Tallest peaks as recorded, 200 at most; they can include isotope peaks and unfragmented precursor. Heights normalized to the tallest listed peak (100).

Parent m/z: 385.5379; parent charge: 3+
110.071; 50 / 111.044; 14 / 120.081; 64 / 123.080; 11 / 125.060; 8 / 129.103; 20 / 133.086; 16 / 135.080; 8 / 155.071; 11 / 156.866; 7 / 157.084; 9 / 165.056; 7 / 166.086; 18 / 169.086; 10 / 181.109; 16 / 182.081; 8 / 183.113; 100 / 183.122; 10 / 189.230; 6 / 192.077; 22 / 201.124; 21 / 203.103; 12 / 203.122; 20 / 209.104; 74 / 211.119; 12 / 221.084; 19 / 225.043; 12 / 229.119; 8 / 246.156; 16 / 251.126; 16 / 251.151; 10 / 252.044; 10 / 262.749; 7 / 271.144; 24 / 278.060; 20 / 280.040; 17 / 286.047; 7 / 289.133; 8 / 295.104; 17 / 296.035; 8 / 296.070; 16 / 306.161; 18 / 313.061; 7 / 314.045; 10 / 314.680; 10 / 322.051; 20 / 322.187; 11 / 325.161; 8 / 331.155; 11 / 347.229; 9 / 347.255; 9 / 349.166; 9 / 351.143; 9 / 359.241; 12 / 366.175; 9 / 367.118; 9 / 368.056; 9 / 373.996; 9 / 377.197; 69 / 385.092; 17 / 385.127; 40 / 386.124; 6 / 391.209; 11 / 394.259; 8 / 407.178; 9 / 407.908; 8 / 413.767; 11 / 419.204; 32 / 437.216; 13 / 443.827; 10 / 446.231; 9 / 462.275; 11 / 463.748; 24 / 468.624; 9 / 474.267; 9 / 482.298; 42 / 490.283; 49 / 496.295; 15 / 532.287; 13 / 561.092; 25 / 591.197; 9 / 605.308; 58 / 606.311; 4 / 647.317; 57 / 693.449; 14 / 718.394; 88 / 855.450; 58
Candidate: EVAHLDLARM 99%
PTMs: none | Precursor mass error: +0.4 ppm | Explained intensity: 35% | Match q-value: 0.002 | Organism: Homo sapiens | Precursor neutral mass: 1153.592 Da
Fragment matches: 110.071 = imm H; 201.124 = a2; 229.119 = b2; 289.133 = y2-17; 306.161 = y2; 322.187 = internal AHL; 366.175 = internal HLD; 377.197 = y3; 419.204 = b4-18; 437.216 = b4; 463.748 = y8^2+; 490.283 = y4; 532.287 = b5-18; 605.308 = y5; 606.311 = y5 isotope; 647.317 = b6-18; 718.394 = y6; 855.450 = y7

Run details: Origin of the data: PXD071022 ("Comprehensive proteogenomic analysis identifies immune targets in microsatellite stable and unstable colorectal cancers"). Organism(s): Homo sapiens. Sample details: material: primary tumor tissue (colon); clinical group: colorectal adenocarcinoma; extract: HLA class I peptides (W6/32 immunoprecipitation). The experiment did not involve protease digestion of the sample. Measured on Orbitrap Ascend.